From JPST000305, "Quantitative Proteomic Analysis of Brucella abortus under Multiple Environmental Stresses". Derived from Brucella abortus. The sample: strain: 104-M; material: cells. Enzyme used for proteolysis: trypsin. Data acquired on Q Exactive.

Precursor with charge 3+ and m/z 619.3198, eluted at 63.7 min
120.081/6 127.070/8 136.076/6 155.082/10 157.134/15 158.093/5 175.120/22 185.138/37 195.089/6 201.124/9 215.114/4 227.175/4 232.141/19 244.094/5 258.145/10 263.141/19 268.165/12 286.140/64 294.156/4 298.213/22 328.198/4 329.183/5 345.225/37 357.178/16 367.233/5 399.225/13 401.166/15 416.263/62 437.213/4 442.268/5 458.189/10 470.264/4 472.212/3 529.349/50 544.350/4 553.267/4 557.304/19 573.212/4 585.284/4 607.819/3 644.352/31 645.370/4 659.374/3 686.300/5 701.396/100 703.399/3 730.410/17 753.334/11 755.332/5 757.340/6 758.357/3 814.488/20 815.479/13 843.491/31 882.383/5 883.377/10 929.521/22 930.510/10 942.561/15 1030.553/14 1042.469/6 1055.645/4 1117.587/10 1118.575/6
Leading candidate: GDIIADGPSTDLGDLALGR
Match confidence: 0.99
Modifications: none | Precursor mass error: +2.8 ppm | Backbone bonds with an ion: 15 of 18 | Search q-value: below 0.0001 | Species: Brucella abortus | Neutral mass: 1854.938 Da
Fragment assignments:
701.396,y7
286.140,b3
416.263,y4
529.349,y5
345.225,y3
929.521,y9
175.120,y1
298.213,int(IIA)
814.488,y8
232.141,y2
357.178,int(IADG)
401.166,int(PSTD)
1030.553,y10
399.225,b4
258.145,a3
1117.587,y11
155.082,int(GP)
1042.469,b11
158.093,y1-NH3
442.268,a5
244.094,int(ADG)
227.175,int(II)
585.284,b6
470.264,b5
328.198,y3-NH3
215.114,y2-NH3
607.819,y12++